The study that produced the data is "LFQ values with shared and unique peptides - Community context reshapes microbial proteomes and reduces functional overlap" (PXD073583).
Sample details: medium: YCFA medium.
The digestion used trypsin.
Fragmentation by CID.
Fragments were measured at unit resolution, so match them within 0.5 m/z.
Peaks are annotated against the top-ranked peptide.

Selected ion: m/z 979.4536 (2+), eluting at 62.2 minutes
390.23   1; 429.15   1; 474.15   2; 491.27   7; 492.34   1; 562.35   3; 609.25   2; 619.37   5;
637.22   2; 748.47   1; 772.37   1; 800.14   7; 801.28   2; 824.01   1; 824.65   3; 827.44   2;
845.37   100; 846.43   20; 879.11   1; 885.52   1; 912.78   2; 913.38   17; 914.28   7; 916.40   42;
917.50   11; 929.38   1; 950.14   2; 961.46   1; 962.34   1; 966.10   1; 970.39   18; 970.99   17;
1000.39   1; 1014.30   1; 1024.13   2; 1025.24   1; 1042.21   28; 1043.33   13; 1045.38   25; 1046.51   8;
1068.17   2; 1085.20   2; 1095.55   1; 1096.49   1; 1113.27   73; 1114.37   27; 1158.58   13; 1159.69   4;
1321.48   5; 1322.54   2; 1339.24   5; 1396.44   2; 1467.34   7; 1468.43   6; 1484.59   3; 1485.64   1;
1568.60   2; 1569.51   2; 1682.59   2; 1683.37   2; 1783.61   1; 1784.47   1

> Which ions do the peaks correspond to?
491.27  y4
492.34  y4 13C
562.35  y5
800.14  b5
801.28  b5 13C
824.65  y14++
827.44  y8-H2O
845.37  y8
846.43  y8 13C
913.38  b6
914.28  b6 13C
916.40  y9
917.50  y9 13C
970.39  p-H2O++
1042.21  b7
1043.33  b7 13C
1045.38  y10
1046.51  y10 13C
1113.27  b8
1114.37  b8 13C
1158.58  y11
1159.69  y11 13C
1339.24  b10
1484.59  y13
1485.64  y13 13C
1568.60  b13
1569.51  b13 13C
1682.59  b14

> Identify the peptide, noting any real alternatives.
YFYYYIEAPEGATNTR, almost certain

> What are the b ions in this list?
b5, b6, b7, b8, b10, b13 and b14.

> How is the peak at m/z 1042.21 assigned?
For m/z 1042.21, the assignment is b7: the first 7 residues (YFYYYIE), charge 1+.